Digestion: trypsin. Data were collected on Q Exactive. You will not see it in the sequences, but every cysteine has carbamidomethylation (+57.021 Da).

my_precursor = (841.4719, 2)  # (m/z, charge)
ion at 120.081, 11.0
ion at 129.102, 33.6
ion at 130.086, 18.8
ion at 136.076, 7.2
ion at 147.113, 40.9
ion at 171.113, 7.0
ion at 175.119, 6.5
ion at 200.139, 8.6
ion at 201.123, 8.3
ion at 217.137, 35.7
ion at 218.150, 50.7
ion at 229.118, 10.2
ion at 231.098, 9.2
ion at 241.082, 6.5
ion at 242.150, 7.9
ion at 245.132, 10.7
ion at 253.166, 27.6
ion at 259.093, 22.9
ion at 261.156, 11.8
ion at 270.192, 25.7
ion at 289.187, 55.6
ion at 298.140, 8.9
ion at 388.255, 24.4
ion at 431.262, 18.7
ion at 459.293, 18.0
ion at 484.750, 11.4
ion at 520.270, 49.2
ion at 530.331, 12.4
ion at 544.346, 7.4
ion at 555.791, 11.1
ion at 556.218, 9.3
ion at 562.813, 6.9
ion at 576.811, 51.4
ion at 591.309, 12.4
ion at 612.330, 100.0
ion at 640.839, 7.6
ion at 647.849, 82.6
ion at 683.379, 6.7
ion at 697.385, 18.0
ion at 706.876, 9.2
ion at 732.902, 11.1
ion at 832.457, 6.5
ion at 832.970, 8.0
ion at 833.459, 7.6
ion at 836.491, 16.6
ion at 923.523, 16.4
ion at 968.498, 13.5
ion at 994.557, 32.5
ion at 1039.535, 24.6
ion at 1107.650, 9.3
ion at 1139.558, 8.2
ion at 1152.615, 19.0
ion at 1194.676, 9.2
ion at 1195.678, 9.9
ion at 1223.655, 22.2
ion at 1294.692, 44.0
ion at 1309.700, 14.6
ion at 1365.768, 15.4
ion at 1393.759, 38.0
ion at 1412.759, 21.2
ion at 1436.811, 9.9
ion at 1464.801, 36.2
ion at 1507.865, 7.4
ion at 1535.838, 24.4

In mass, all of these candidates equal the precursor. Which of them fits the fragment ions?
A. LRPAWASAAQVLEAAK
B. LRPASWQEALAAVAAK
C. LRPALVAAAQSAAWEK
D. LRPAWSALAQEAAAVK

B; LRPASWQEALAAVAAK.

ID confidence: 99%
Interpreted peaks: y_1-18 (129.10), y_1-17 (130.09), y_1 (147.11), internal AV (171.11), y_2-18 (200.14), y_2-17 (201.12), y_2 (218.15), internal AAV (242.15), b_2-17 (253.17), b_2 (270.19), y_3 (289.19), y_4 (388.26), y_5 (459.29), b_8^2 (484.75), b_9^2 (520.27), y_6 (530.33), b_10^2 (576.81), b_11^2 (612.33), b_12^2 (647.85), b_13^2 (697.39), y_14^2 (706.88), b_14^2 (732.90), b_8 (968.50), b_9 (1039.54), b_10 (1152.62), b_11 (1223.66), b_12 (1294.69), a_13 (1365.77), b_13 (1393.76), y_14 (1412.76), a_14 (1436.81), b_14 (1464.80), b_15 (1535.84)